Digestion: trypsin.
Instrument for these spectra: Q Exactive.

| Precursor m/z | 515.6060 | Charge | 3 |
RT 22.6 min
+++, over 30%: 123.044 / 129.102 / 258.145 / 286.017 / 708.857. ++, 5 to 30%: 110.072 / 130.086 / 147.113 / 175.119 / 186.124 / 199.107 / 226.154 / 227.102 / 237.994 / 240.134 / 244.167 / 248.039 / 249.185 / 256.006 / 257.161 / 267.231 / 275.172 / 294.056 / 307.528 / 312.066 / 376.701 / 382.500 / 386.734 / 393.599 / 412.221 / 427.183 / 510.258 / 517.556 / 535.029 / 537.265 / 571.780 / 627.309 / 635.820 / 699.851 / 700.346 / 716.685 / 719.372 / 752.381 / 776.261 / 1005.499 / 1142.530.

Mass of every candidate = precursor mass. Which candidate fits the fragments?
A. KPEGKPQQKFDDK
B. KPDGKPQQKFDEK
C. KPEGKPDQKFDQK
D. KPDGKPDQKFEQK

Chosen: C (KPEGKPDQKFDQK). Matches (b and y ions) = 6 for A, 5 for B, 11 for C and 7 for D.

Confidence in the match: almost certain
Peak identities: 129.102 [y1-H2O], 130.086 [y1-NH3], 147.113 [y1], 226.154 [b2], 257.161 [y2-H2O], 258.145 [y2-NH3], 275.172 [y2], 376.701 [b7++], 412.221 [b4], 537.265 [y4], 627.309 [b11-NH3++], 635.820 [b11++], 699.851 [b12++], 700.346 [y12-NH3++], 708.857 [y12++], 752.381 [b7], 1005.499 [y8]